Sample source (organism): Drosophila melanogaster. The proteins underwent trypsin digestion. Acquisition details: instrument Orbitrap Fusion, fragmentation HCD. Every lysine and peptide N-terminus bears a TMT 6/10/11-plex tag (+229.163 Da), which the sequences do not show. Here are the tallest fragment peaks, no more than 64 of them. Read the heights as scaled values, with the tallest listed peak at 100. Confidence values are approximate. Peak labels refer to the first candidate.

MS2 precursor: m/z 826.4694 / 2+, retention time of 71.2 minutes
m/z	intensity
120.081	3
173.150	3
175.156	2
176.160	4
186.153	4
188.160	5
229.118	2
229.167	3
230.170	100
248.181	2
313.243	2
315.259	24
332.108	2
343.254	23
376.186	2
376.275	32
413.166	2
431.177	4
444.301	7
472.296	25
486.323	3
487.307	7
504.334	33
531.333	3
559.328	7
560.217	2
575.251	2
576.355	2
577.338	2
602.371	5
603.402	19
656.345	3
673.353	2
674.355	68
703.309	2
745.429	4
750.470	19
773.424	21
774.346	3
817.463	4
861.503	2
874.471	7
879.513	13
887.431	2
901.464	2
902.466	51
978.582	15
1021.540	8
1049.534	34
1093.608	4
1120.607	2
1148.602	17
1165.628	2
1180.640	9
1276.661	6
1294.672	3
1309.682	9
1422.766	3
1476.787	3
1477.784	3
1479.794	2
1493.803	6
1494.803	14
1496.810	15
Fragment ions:
y1 +K: 376.28
y2 +Q: 504.33
y3 +V: 603.40
y4 +F: 750.47
y5 +E: 879.51
y6 +V: 978.58
y7 +D: 1093.61
y8 +S: 1180.64
y9 +E: 1309.68
b1 +I: 343.25
b2 +E: 472.30
b3 +S: 559.33
b4 +D: 674.36
b5 +V: 773.42
b6 +E: 902.47
b7 +F: 1049.53
b8 +V: 1148.60
b9 +Q: 1276.66
y2-H2O: 486.32
y2-NH3: 487.31
y5-H2O: 861.50
b4-H2O: 656.35
a1: 315.26
a2: 444.30
a3: 531.33
a5: 745.43
a6: 874.47
a7: 1021.54
a8: 1120.61
precursor-H2O++: 817.46
internal VE: 229.12
internal ESD: 332.11
internal VEF: 376.19
internal ESDV: 431.18
imm F: 120.08
intact tag: 230.17
Suggested sequence: IESDVEFVQK
Reliability: 99%
Lower-ranked matches: n/a
PTMs: only the fixed ones
Calculated mass: 1650.9234 Da
Mass error: +0.5 ppm
Intensity explained: 85%
Backbone bonds with an ion: 9 of 9
Neutral mass: 1650.924 Da
Residues whose order the peaks leave open: none